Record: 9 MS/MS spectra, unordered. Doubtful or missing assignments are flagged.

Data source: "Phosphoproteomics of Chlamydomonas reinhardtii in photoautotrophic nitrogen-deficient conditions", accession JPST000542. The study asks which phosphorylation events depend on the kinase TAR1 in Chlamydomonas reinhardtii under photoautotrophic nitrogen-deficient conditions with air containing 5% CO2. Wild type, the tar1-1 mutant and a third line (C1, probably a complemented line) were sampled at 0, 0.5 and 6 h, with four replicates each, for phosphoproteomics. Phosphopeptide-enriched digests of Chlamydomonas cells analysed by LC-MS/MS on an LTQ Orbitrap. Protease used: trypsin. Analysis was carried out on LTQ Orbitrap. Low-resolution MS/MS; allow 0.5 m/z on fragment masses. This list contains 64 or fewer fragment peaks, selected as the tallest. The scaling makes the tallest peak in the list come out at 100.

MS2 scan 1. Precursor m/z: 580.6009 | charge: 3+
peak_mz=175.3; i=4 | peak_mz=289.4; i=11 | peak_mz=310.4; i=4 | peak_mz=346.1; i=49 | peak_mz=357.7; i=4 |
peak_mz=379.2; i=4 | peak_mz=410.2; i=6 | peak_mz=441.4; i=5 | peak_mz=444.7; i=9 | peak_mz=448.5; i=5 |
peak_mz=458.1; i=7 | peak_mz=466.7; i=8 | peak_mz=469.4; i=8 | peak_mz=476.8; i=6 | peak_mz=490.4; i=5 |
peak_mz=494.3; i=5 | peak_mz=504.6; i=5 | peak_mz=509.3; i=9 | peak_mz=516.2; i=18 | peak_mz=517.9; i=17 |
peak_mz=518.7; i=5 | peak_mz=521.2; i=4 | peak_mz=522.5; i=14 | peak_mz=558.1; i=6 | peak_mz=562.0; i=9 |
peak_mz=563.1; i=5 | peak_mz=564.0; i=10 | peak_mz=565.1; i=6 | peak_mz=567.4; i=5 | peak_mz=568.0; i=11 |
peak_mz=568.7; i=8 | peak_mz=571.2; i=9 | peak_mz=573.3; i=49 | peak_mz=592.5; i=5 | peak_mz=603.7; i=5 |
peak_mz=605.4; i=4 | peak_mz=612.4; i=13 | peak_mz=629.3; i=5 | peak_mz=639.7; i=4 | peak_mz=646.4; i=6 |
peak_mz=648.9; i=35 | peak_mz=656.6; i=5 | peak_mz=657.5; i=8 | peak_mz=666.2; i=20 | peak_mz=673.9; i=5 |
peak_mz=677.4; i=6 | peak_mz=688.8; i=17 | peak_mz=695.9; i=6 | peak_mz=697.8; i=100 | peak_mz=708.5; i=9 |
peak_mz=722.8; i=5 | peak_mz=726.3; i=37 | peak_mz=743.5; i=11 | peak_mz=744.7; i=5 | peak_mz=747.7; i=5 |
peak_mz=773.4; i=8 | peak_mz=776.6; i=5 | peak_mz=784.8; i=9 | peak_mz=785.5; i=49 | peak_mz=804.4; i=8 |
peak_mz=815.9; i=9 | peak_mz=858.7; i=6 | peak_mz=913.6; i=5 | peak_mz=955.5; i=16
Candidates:
#1 RGS(ph)M(ox)TGVPDGLGGLGGGR (60%)
#2 RGSM(ox)T(ph)GVPDGLGGLGGGR (40%)
Assigned peaks (first sequence): 697.8 [b(14) 2+] | 573.3 [y(7)] | 346.1 [y(4)] | 785.5 [b(7)] | 726.3 [b(15) 2+] | 648.9 [b(14)-H3PO4 2+] | 516.2 [y(6)] | 688.8 [b(14)-H2O 2+] | 955.5 [y(11)] | 743.5 [y(9)] | 289.4 [y(3)] | 564.0 [b(12)-H3PO4 2+] | 469.4 [y(11)-H2O 2+] | 677.4 [b(15)-H3PO4 2+] | 592.5 [b(13)-H3PO4 2+] | 629.3 [b(5)] | 175.3 [y(1)]

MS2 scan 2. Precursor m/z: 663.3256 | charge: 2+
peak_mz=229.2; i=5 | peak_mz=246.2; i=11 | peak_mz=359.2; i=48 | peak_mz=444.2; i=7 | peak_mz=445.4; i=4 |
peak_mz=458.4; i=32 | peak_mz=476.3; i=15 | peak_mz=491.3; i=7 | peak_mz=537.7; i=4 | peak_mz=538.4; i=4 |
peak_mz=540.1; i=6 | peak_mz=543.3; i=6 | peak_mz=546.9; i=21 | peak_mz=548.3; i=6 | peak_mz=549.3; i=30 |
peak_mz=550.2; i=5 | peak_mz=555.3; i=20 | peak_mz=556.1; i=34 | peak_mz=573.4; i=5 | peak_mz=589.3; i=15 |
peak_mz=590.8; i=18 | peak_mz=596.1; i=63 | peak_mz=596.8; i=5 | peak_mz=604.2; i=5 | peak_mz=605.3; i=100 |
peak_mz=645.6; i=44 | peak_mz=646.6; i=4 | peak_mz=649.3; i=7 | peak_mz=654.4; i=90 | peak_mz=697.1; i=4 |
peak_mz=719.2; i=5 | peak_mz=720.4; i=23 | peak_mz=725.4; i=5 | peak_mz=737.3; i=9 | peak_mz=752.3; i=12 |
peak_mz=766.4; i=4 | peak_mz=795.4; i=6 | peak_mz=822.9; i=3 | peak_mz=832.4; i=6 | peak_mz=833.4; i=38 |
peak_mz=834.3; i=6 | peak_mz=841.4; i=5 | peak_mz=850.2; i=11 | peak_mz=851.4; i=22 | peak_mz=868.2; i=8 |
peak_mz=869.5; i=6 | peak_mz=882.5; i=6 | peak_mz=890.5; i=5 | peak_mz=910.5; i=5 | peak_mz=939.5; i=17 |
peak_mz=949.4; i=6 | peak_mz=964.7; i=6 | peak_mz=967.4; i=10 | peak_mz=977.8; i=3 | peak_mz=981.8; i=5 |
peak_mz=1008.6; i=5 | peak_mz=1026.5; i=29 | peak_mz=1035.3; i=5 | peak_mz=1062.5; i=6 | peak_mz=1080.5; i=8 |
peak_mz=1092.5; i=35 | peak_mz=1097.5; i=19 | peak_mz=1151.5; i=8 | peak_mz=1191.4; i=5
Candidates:
#1 VEASGSS(ph)GLVLAR (90%)
#2 VEASGS(ph)SGLVLAR (5%)
Modified residues: phosphorylation on S7
Precursor mass error: -1.6 ppm
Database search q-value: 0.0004
Order not shown by the fragments: V1-E2, S7-L9
Assigned peaks (first sequence): 654.4 [prec-H2O 2+] | 359.2 [y(3)] | 458.4 [y(4)] | 549.3 [y(11) 2+] | 1026.5 [y(10)] | 1097.5 [y(11)] | 939.5 [y(9)] | 246.2 [y(2)] | 850.2 [b(9)-H2O] | 967.4 [b(10)] | 737.3 [b(8)-H2O] | 868.2 [b(9)] | 1151.5 [b(12)] | 444.2 [b(5)] | 882.5 [y(8)] | 1062.5 [b(11)-H2O] | 795.4 [y(7)] | 869.5 [b(10)-H3PO4] | 949.4 [b(10)-H2O] | 1008.6 [y(10)-H2O] | 841.4 [y(9)-H3PO4]

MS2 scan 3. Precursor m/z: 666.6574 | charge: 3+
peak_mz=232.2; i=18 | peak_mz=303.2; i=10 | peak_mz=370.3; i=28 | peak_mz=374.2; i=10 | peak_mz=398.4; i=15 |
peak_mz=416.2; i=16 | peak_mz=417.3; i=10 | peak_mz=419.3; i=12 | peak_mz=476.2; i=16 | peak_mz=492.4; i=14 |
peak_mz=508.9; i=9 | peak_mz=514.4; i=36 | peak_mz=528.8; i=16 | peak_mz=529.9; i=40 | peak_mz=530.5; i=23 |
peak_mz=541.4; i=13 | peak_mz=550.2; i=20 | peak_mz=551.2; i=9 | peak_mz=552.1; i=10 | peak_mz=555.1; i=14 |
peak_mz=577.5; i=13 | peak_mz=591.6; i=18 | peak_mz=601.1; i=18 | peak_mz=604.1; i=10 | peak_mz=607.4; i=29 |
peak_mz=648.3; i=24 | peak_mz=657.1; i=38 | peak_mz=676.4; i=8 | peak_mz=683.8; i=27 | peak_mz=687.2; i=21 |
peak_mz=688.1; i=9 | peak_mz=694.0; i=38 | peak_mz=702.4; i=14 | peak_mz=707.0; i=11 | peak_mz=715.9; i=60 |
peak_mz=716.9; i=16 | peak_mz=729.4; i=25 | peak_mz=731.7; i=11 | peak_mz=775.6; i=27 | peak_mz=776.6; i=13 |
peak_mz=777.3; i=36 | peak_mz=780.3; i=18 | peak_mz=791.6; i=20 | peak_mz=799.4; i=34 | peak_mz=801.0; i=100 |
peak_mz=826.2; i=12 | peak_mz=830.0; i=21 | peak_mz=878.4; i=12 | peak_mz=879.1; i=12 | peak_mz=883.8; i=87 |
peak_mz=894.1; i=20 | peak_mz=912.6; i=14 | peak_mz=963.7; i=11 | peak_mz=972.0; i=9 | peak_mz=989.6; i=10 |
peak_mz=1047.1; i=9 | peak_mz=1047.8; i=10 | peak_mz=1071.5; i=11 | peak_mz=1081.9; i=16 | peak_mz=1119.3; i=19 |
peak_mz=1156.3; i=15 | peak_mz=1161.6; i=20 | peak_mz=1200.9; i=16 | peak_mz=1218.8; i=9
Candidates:
#1 GLAGVGLGGFAFGGGPAAS(ph)AAGR (99%)
Modified residues: phosphorylation on S19
Precursor mass error: -0.8 ppm
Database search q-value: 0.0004
Order not shown by the fragments: G1-A3, G4-V5, G6-L7, G9-F12, P16-A17
Assigned peaks: 801.0 [y(18) 2+] | 883.8 [b(21) 2+] | 715.9 [y(16) 2+] | 694.0 [b(17) 2+] | 514.4 [y(6)-H3PO4] | 799.4 [b(20)-H3PO4 2+] | 607.4 [b(8)-H2O] | 370.3 [a(5) or y(9)-H3PO4 2+] | 729.4 [b(18) 2+] | 687.2 [y(15) 2+] | 1161.6 [b(14)] | 232.2 [y(2)] | 780.3 [y(8)] | 476.2 [y(11) 2+] | 398.4 [b(5)] | 912.6 [b(22) 2+] | 541.4 [y(5)] | 879.1 [y(20) 2+] | 419.3 [y(9) 2+] | 303.2 [y(3)] | 1047.8 [b(12)] | 374.2 [y(4)]

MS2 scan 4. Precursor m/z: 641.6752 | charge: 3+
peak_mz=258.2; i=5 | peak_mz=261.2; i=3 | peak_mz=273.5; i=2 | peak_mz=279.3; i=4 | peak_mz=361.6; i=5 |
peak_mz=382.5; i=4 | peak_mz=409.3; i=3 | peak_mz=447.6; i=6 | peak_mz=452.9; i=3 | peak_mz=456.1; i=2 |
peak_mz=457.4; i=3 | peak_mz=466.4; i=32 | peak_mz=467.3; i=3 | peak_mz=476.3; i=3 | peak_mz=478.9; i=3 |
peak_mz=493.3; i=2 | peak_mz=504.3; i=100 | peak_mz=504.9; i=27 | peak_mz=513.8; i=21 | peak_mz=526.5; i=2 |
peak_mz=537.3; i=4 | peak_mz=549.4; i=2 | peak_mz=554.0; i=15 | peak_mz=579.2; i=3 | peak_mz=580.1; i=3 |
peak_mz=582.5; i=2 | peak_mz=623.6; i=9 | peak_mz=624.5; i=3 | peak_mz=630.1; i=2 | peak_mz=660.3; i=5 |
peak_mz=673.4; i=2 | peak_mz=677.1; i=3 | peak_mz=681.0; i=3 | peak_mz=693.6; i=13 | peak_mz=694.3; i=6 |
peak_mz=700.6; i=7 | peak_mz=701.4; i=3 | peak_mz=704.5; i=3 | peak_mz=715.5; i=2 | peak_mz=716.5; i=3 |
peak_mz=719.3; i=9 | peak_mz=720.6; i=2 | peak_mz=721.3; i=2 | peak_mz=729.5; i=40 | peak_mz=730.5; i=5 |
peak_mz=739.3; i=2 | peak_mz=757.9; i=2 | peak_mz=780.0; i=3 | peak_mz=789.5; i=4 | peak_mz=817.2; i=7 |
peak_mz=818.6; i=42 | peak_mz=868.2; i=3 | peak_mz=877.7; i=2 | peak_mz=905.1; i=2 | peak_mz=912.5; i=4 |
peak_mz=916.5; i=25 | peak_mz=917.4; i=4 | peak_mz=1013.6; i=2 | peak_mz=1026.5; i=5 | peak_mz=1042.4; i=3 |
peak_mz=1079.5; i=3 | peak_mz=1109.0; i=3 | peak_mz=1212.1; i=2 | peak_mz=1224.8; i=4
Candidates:
#1 AGS(ph)PPTLLVPPLYAPPPR (80%)
#2 AGSPPT(ph)LLVPPLYAPPPR (15%)
Assigned peaks (first sequence): 504.3 [y(9) 2+] | 818.6 [b(9)-H3PO4] | 729.5 [b(14) 2+] | 466.4 [y(4)] | 916.5 [b(9)] | 554.0 [y(10) 2+] | 693.6 [b(13) 2+] | 719.3 [b(8)-H3PO4] | 700.6 [y(6)] | 917.4 [b(9) M+1] | 537.3 [y(5)] | 467.3 [y(4) M+1] | 701.4 [y(6) M+1] | 704.5 [b(7)] | 1013.6 [b(10)] | 493.3 [b(6)-H3PO4] | 877.7 [y(17)-H3PO4 2+]

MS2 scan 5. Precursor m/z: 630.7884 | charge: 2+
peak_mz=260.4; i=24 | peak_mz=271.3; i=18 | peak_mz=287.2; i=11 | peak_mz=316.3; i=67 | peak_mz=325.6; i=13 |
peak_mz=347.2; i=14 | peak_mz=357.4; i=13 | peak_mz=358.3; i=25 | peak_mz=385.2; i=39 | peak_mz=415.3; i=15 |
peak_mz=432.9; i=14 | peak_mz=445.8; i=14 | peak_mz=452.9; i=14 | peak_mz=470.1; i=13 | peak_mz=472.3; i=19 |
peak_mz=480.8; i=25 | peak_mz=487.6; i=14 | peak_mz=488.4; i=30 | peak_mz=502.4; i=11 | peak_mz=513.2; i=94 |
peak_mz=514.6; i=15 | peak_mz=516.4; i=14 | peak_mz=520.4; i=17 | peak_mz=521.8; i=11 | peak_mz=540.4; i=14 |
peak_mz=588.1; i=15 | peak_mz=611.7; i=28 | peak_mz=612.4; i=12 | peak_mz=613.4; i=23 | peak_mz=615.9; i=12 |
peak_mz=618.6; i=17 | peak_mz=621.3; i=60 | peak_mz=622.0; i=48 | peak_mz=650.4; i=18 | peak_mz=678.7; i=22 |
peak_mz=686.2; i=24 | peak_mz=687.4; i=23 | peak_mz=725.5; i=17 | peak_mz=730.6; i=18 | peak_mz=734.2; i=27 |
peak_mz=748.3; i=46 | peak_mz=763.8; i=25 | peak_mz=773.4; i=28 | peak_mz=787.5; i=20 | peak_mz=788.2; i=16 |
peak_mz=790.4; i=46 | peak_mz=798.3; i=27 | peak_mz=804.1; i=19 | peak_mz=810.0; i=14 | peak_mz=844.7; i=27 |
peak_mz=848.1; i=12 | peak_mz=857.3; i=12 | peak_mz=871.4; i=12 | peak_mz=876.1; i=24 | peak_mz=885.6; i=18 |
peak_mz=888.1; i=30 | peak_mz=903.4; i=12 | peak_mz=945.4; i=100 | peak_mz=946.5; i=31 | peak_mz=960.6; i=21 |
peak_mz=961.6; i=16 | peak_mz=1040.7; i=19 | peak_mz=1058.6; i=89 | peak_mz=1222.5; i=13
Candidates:
#1 MALGDFLGAS(ph)AK (99%)
Modified residues: phosphorylation on S10
Precursor mass error: +0.1 ppm
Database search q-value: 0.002
Order not shown by the fragments: M1-A2, G4-D5, F6-L7, G8-A9, S10-K12
Assigned peaks: 945.4 [y(9)] | 513.2 [y(5)] | 1058.6 [y(10)] | 316.3 [b(3)] | 621.3 [prec-H2O 2+] | 748.3 [b(7)] | 790.4 [y(8)-H3PO4] | 385.2 [y(3)] | 946.5 [y(9) M+1] | 488.4 [b(5)] | 773.4 [y(7)] | 358.3 [y(4)-H3PO4] | 960.6 [y(10)-H3PO4] | 787.5 [b(8)-H2O] | 961.6 [y(10)-H3PO4 M+1] | 415.3 [y(5)-H3PO4] | 871.4 [y(8)-NH3] | 287.2 [y(3)-H3PO4]

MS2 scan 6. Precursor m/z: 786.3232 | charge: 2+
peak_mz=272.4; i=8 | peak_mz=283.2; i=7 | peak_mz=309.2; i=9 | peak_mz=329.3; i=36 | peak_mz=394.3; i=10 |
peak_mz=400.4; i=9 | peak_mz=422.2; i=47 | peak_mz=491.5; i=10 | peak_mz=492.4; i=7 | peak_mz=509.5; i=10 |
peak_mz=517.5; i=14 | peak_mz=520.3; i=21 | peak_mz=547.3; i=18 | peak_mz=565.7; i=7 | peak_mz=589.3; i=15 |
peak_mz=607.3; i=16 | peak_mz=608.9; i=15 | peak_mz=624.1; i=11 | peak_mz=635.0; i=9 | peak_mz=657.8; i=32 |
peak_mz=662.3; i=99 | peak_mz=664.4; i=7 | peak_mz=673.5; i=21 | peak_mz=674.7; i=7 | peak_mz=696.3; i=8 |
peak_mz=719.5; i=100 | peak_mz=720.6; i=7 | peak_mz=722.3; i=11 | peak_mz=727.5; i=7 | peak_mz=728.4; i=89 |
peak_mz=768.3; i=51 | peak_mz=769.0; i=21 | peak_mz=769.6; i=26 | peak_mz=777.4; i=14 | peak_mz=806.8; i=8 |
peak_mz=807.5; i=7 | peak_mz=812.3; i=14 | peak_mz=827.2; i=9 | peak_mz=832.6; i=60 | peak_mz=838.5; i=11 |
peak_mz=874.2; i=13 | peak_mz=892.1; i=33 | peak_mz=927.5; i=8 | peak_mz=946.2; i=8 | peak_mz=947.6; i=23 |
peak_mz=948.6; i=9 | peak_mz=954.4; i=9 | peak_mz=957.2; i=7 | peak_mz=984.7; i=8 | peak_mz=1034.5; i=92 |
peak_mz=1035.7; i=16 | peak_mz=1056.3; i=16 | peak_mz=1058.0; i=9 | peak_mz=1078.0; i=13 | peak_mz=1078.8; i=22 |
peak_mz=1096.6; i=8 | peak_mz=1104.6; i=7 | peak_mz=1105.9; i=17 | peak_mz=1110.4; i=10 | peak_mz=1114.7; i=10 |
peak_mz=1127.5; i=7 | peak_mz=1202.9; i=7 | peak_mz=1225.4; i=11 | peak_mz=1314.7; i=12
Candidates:
#1 EQS(ph)LSDGLDM(ox)AGPR (98%)
Modified residues: phosphorylation on S3 and oxidation on M10
Precursor mass error: -1.0 ppm
Order not shown by the fragments: E1-Q2, S3-L4, G7-L8, G12-R14
Assigned peaks: 662.3 [y(6)] | 1034.5 [y(10)] | 832.6 [y(8)] | 329.3 [y(3)] | 657.8 [y(12) 2+] | 947.6 [y(9)] | 520.3 [b(4)-H2O] | 547.3 [y(5)] | 607.3 [b(5)-H2O] | 1035.7 [y(10) M+1] | 608.9 [y(12)-H3PO4 2+] | 777.4 [prec-H2O 2+] | 1314.7 [y(12)] | 722.3 [b(6)-H2O] | 400.4 [y(4)] | 948.6 [y(9) M+1] | 927.5 [b(9)-H3PO4]

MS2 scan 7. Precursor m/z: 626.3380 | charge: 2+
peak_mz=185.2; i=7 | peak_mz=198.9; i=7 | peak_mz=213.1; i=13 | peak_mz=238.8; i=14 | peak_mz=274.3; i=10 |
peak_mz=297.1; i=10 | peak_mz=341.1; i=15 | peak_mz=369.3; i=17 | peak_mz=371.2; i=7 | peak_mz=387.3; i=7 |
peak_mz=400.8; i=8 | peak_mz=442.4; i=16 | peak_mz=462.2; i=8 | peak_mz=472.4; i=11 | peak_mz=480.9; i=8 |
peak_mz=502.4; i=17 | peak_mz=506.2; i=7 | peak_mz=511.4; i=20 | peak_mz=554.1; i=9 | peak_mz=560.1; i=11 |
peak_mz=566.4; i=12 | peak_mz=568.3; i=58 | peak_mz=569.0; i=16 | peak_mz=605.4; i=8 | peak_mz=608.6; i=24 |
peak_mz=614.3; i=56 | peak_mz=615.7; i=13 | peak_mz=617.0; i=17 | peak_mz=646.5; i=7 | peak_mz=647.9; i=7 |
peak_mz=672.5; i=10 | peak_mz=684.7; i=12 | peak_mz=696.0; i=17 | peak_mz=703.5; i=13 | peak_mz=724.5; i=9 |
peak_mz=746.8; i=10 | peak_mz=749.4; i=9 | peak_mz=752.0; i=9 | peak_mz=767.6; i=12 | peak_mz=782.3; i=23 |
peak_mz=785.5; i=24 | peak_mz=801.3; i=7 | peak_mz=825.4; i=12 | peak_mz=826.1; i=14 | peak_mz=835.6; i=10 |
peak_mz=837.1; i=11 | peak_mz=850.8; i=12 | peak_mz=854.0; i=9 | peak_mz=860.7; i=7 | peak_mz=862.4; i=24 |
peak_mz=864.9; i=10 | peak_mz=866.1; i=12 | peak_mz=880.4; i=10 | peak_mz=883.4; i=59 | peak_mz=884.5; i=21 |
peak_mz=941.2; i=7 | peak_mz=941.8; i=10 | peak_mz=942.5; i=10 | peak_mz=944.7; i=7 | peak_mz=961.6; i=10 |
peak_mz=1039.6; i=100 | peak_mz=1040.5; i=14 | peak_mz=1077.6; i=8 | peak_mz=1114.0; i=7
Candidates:
#1 VIGVTS(ph)LDIVR (95%)
Modified residues: phosphorylation on S6
Precursor mass error: -1.7 ppm
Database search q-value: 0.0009
Order not shown by the fragments: V1-I2, G3-V4, S6-L7
Assigned peaks: 1039.6 [y(9)] | 883.4 [y(7)] | 785.5 [y(7)-H3PO4] | 782.3 [y(6)] | 502.4 [y(4)] | 369.3 [b(4)] | 442.4 [y(7) 2+ or a(5)] | 1040.5 [y(9) M+1] | 213.1 [b(2)] | 767.6 [b(8)-H3PO4] | 880.4 [b(9)-H3PO4] | 274.3 [y(2)] | 1077.6 [b(10)] | 185.2 [a(2)] | 387.3 [y(3)]

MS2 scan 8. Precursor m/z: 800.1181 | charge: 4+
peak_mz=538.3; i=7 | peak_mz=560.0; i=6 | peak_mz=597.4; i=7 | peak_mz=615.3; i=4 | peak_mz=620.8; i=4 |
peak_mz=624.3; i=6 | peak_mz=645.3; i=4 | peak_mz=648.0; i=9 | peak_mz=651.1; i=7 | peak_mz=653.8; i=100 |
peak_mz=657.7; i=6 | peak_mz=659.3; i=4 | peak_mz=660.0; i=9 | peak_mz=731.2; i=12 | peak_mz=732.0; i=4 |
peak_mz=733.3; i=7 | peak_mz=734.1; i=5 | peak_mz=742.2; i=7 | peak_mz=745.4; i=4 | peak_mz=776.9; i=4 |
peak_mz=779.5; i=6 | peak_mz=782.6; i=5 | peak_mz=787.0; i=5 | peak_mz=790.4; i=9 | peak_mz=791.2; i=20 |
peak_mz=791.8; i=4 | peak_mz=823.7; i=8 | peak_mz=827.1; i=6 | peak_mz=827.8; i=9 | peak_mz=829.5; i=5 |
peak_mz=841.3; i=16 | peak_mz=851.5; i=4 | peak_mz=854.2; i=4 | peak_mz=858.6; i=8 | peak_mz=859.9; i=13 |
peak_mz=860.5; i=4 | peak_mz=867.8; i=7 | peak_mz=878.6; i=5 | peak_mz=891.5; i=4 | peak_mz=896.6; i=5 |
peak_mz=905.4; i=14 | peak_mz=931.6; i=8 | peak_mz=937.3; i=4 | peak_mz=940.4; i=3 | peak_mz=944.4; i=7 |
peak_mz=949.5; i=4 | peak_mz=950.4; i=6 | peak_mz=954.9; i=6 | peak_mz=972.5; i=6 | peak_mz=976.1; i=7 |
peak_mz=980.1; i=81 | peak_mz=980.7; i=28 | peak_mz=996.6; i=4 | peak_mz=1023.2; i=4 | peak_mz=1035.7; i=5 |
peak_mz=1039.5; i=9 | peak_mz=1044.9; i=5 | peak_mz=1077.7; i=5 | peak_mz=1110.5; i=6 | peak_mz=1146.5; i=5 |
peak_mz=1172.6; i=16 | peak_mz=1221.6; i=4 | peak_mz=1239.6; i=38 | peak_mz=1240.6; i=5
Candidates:
#1 AALLDLDDPDAEPEQSGAAAEPAQDS(ph)PAKPK (90%)
Modified residues: phosphorylation on S26
Precursor mass error: -0.5 ppm
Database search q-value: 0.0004
Order not shown by the fragments: A1-L6, P9-D10, P13-S16, A20-A23, Q24-K31
Assigned peaks: 653.8 [y(19) 3+] | 980.1 [y(19) 2+] | 1239.6 [b(12)] | 791.2 [y(23) 3+] | 841.3 [b(16) 2+] | 731.2 [y(14) 2+] | 660.0 [y(12) 2+] | 1039.5 [b(10)] | 597.4 [b(6)] | 1110.5 [b(11)] | 950.4 [y(8)] | 1240.6 [b(12) M+1] | 1221.6 [b(12)-H2O]

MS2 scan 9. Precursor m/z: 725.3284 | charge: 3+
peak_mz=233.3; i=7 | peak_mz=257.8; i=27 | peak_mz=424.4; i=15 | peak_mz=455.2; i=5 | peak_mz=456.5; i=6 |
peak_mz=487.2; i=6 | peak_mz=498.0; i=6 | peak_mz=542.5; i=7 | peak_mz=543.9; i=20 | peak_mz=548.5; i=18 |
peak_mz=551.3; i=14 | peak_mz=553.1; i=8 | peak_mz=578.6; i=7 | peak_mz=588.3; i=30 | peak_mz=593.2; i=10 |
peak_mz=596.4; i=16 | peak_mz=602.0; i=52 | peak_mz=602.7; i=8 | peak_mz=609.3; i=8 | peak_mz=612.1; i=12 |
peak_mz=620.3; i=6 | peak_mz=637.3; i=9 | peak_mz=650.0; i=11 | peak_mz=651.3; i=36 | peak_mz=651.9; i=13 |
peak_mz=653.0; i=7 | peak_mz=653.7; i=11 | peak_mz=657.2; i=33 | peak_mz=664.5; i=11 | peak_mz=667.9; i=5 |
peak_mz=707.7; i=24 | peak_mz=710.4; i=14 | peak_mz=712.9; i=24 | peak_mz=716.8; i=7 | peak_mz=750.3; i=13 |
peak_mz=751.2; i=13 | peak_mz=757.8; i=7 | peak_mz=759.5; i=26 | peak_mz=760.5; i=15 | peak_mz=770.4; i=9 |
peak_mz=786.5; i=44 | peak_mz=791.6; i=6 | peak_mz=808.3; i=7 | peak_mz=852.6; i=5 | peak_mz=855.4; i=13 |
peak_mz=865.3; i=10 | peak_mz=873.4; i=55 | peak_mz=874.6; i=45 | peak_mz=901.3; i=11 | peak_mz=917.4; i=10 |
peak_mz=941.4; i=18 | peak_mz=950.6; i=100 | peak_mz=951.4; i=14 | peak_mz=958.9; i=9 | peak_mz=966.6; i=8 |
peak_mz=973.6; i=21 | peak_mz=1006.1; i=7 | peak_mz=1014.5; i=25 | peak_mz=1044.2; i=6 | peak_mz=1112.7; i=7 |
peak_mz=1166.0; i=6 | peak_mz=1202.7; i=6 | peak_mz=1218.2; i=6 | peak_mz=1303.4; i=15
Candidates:
#1 SAVPAHS(ph)EGGASAVSEDPAVQK (55%)
#2 SAVPAHSEGGAS(ph)AVSEDPAVQK (35%)
#3 S(ph)AVPAHSEGGASAVSEDPAVQK (5%)
Assigned peaks (first sequence): 950.6 [b(20) 2+] | 873.4 [y(8)] | 602.0 [b(13) 2+] | 786.5 [y(7)] | 651.3 [b(14) 2+] | 657.2 [y(6)] | 759.5 [b(16) 2+] | 1014.5 [b(21) 2+] | 941.4 [b(20)-H2O 2+] | 710.4 [b(16)-H3PO4 2+] | 855.4 [y(8)-H2O] | 750.3 [b(16)-H2O 2+] | 865.3 [b(18) 2+] | 958.9 [y(19) 2+] | 553.1 [b(13)-H3PO4 2+] | 542.5 [y(5)] | 1202.7 [b(13)]